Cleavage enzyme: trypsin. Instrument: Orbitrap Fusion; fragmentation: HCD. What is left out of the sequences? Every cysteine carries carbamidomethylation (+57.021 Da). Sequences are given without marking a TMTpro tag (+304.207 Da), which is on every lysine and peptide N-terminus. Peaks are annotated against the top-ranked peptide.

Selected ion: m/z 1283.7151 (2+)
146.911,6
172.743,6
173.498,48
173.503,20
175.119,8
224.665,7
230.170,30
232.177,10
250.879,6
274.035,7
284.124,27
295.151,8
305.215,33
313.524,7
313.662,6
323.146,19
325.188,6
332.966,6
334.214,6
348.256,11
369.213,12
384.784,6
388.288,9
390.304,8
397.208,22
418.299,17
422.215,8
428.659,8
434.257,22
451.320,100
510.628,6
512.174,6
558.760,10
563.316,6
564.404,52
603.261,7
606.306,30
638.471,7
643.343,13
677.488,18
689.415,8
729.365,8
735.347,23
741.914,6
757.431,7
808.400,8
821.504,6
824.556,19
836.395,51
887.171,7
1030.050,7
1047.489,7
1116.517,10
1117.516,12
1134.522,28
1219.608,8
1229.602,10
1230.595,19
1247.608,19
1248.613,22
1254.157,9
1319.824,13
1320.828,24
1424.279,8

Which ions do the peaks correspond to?
284.124 → PAD internal
305.215 → cleaved tag
369.213 → SIPA internal
397.208 → IPAD internal
434.257 → b1+
451.320 → y1+
564.404 → y2+
606.306 → b3+
643.343 → PADIVF internal
677.488 → y3+
735.347 → b4+
808.400 → a5+
824.556 → y4+
836.395 → b5+
1047.489 → b7+
1116.517 → b8-H2O+
1117.516 → b8-H2O+ iso1
1134.522 → b8+
1219.608 → a9+
1229.602 → b9-H2O+
1247.608 → b9+
1248.613 → b9+ iso1
1319.824 → y9+

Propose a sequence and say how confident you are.
- EGDETPNSIPADIVFIIK: 99%

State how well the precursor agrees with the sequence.
The calculated value is m/z 1283.7166, and the resulting error is -1.2 ppm.

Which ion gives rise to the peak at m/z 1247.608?
The ion b9+ gives the peak at m/z 1247.608; it corresponds to the first 9 residues (EGDETPNSI), charge 1+.

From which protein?
DnaJ (Hsp40) homolog, subfamily B, member 4 (Dnajb4, A0A9K3Y755), residues 219 to 236.